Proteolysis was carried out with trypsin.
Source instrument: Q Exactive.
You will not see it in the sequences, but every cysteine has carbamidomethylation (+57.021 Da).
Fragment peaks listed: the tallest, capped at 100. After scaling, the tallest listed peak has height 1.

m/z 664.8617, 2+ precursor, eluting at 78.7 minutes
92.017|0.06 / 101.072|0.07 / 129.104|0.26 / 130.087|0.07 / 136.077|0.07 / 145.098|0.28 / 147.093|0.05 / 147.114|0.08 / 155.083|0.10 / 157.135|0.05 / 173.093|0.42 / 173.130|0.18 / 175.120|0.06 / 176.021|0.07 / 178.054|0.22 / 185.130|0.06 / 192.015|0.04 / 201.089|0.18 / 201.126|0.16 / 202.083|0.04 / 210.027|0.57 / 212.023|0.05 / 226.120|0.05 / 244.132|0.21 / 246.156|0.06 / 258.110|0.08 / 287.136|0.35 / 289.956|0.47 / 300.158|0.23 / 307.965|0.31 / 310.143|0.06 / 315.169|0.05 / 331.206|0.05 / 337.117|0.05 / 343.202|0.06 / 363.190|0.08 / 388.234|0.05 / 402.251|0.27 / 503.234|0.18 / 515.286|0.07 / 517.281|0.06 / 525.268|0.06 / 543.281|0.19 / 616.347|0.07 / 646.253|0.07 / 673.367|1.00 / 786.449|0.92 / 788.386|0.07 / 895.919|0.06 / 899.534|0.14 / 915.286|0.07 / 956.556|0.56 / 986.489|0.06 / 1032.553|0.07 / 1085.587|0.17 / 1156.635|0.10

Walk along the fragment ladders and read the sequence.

For the precursor at m/z 664.8617 in charge state 2+, the neutral mass is 1327.709 Da.

From a start of water plus a proton (19.018), the y ions read from the C-terminal end:
y1 175.120: +156.102 = R
y(n) 331.206: +156.086 = a gap consistent with R, or G + V
y(n) 402.251: +71.045 = A
y(n) 517.281: +115.030 = D
y(n) 616.347: +99.066 = V
y(n) 673.367: +57.020 = G
y(n) 786.449: +113.082 = L/I
y(n) 899.534: +113.085 = L/I
y(n) 956.556: +57.022 = G
y(n) 1085.587: +129.031 = E
y(n) 1156.635: +71.048 = A
From the last y ion up to MH+: 172.08 = a gap consistent with A + T

b series, N-terminal residue first, counted from a proton (1.007):
b2 173.093: +172.086 = a gap consistent with A + T
b3 244.132: +71.039 = A
b(n) 543.281: +299.149 = a gap consistent with L/I + W

Sequence with mass gaps: [172.086 Da]AEGLLGVDA[156.086 Da]R. Leu and Ile weigh the same, so both are written L.

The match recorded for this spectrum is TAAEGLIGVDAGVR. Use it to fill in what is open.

TA accounts for the 172.086 gap (calc. 172.085).
GV accounts for the 156.086 gap (calc. 156.090).
The peptide's calculated mass is 1327.710 Da.

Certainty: 99%
Ions assigned:
m/z 145.098: a2
m/z 155.083: b2-18
m/z 173.093: b2
m/z 175.120: y1
m/z 201.089: int(AE)
m/z 226.120: b3-18
m/z 244.132: b3
m/z 258.110: int(AEG)
m/z 300.158: int(EGL)
m/z 331.206: y3
m/z 402.251: y4
m/z 515.286: a6
m/z 517.281: y5
m/z 525.268: b6-18
m/z 543.281: b6
m/z 616.347: y6
m/z 673.367: y7
m/z 786.449: y8
m/z 899.534: y9
m/z 956.556: y10
m/z 1085.587: y11
m/z 1156.635: y12